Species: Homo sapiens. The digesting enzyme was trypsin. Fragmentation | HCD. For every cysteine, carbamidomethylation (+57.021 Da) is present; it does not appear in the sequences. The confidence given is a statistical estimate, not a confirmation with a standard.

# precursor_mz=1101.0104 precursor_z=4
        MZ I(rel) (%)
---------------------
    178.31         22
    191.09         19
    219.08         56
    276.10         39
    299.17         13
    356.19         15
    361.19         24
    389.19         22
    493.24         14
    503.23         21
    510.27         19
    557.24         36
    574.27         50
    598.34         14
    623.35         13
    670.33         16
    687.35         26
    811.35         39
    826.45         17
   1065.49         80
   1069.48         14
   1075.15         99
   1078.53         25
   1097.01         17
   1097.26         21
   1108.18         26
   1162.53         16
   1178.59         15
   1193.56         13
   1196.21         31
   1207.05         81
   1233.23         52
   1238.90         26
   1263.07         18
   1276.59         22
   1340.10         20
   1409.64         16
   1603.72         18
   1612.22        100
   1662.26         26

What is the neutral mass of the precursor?
Applying (m/z − 1.00728) × 4 yields 4400.012 Da.

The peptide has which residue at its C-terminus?
The residue is arginine (R).

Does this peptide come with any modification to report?
Yes, it carries oxidation on M1.

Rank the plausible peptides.
1. M(+15.99)AGLNAIQTYVPWNFHEPWPGQYQFSEDHDVEYFLR, 0.99

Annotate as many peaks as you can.
598.34 [y4], 826.45 [y6], 1078.53 [y8], 1193.56 [y9], 1409.64 [y11], 1065.49 [y17^2], 1207.05 [y19^2], 1340.10 [y21^2], 1612.22 [y25^2], 1075.15 [y25^3], 1108.18 [y26^3], 1162.53 [y27^3], 1196.21 [y28^3], 1238.90 [y29^3], 1276.59 [y30^3], 219.08 [b2], 276.10 [b3], 389.19 [b4], 503.23 [b5], 574.27 [b6], 687.35 [b7], 1178.59 [b11], 1662.26 [b28^2], 1263.07 [y20-NH3^2], 1603.72 [y25-NH3^2], 510.27 [b6-CH4SO], 557.24 [b6-NH3], 623.35 [b7-CH4SO], 670.33 [b7-NH3], 191.09 [a2], 361.19 [a4], 299.17 [LNA internal], 356.19 [AGLN internal], 811.35 [PWNFHE internal]

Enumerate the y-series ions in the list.
y4, y6, y8, y9, y11, y17, y19, y21, y25, y26, y27, y28, y29 and y30.

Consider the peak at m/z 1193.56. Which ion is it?
The annotation at m/z 1193.56 is y9, which stands for the last 9 residues (DHDVEYFLR), charge 1+.